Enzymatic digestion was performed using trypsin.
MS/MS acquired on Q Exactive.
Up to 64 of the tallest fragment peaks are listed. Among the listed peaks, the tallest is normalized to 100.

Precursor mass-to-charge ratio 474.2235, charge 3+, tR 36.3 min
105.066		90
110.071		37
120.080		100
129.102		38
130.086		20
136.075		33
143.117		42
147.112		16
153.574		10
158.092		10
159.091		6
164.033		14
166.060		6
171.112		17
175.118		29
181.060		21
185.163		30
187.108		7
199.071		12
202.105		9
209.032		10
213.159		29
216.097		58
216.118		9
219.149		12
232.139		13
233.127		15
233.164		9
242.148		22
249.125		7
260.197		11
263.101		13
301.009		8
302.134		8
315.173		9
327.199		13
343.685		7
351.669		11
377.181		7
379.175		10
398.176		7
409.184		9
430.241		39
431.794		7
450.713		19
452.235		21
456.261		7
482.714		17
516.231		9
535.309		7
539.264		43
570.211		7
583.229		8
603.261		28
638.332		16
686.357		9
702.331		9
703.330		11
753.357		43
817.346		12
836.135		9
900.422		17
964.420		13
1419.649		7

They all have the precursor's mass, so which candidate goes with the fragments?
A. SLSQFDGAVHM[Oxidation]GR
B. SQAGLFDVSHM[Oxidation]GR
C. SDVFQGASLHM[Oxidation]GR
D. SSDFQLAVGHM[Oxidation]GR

Choice B, SQAGLFDVSHM[Oxidation]GR. Matched b and y fragment ions: 4 for A, 14 for B, 5 for C and 4 for D.

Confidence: 99%
Ion assignments: 120.080 -> immonium F; 216.097 -> b2; 753.357 -> y7-CH4SO; 539.264 -> y9++; 110.071 -> immonium H; 175.118 -> y1; 603.261 -> y5; 242.148 -> AGL internal; 452.235 -> y4-CH4SO; 450.713 -> y8-CH4SO++; 900.422 -> y8-CH4SO; 482.714 -> y8++; 638.332 -> y6-CH4SO; 232.139 -> y2; 964.420 -> y8; 817.346 -> y7; 199.071 -> b2-NH3; 351.669 -> y6++; 379.175 -> y3; 158.092 -> y1-NH3; 702.331 -> y6; 409.184 -> y7++; 516.231 -> y4; 315.173 -> y3-CH4SO; 302.134 -> y5++; 377.181 -> y7-CH4SO++